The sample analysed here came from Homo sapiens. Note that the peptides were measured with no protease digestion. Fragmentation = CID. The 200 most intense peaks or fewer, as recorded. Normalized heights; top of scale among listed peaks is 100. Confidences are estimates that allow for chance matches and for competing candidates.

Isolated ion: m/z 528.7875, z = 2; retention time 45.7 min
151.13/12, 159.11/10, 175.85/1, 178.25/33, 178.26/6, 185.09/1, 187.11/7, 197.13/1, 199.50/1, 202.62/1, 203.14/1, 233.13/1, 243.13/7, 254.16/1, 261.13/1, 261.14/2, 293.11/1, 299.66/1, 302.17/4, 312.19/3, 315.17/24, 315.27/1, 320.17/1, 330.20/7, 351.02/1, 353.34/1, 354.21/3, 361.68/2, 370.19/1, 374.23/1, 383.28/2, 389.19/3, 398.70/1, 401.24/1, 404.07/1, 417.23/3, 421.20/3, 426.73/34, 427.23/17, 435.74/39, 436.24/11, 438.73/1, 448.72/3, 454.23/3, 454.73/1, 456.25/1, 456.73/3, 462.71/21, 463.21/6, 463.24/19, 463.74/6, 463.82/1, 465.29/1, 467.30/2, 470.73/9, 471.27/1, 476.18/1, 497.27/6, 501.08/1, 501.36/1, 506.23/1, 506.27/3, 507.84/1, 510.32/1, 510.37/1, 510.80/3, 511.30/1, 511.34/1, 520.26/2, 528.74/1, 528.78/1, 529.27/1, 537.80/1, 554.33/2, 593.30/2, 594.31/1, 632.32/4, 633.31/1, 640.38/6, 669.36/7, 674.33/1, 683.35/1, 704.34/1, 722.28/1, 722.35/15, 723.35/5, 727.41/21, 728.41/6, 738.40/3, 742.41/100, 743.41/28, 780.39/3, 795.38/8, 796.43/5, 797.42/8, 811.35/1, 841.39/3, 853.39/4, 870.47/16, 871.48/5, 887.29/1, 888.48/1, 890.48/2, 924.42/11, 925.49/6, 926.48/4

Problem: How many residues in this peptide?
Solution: Its length is 9 residues.

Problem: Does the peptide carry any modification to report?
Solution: Negative.

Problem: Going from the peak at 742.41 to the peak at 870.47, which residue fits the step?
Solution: The peaks are 128.06 apart, matching glutamine (Q) with residue mass 128.06.

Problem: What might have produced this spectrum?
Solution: SVQPDRLEL (98%)

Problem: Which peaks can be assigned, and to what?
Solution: 159.11 is a2; 187.11 is b2; 243.13 is y2-H2O; 261.14 is y2; 315.17 is b3; 374.23 is y3; 426.73 is y7-H2O++; 427.23 is y7-H2O++ iso1; 435.74 is y7++; 436.24 is y7++ iso1; 454.23 is b8-H2O++; 454.73 is b8-H2O++ iso1; 463.24 is b8++; 463.74 is b8++ iso1; 683.35 is b6; 742.41 is y6; 743.41 is y6 iso1; 796.43 is b7; 870.47 is y7; 871.48 is y7 iso1
Probable co-eluting peptide: RLIQESPTL (2+, m/z 528.81): 330.20 is y3; 383.28 is b3; 417.23 is y4; 511.34 is b4; 640.38 is b5; 674.33 is y6; 727.41 is b6